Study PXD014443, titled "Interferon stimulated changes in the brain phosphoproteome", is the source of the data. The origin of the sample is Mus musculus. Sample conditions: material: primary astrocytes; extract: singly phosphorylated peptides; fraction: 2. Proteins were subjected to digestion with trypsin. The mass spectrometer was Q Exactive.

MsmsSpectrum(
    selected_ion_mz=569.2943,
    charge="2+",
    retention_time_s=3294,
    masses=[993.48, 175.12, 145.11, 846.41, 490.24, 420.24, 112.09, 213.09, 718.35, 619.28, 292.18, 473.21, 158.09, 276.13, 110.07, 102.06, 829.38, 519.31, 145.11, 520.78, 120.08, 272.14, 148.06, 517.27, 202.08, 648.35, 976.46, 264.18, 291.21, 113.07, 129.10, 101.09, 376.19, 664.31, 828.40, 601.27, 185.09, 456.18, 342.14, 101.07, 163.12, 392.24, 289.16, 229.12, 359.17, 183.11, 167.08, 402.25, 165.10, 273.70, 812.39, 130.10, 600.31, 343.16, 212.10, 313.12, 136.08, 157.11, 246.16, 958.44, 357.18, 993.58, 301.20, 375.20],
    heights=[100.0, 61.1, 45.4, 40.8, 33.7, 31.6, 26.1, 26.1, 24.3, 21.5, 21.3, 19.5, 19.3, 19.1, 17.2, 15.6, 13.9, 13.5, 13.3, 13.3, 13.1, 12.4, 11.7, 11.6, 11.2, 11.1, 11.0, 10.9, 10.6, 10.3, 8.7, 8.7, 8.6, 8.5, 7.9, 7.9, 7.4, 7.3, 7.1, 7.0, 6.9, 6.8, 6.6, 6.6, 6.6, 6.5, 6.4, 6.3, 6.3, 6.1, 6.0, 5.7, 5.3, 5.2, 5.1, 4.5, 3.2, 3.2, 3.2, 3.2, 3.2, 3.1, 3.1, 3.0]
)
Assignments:
* 175.12 = y1
* 289.16 = y2
* 376.19 = y3
* 490.24 = y4
* 619.28 = y5
* 718.35 = y6
* 846.41 = y7
* 292.18 = b1
* 420.24 = b2
* 519.31 = b3
* 648.35 = b4
* 157.11 = y1-H2O
* 158.09 = y1-NH3
* 272.14 = y2-NH3
* 359.17 = y3-NH3
* 473.21 = y4-NH3
* 601.27 = y5-H2O
* 828.40 = y7-H2O
* 829.38 = y7-NH3
* 264.18 = a1
* 392.24 = a2
* 202.08 = internal-NS
* 229.12 = internal-VE
* 343.16 = internal-VEN
* 357.18 = internal-QVE
* 101.07 = Q immonium
* 102.06 = E immonium
* 112.09 = R-NH3 immonium
* 120.08 = F immonium
* 145.11 = intact tag
Peptide matches:
  (+144.10)-FQVENSNR | very high
Mods: an iTRAQ 4-plex tag on the N-terminus | Calculated mass: 1136.5696 Da | Precursor error: +3.9 ppm | Intensity explained: 58% | Cleavages seen: 7 of 7 | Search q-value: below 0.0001 | Observed mass: 1136.574 Da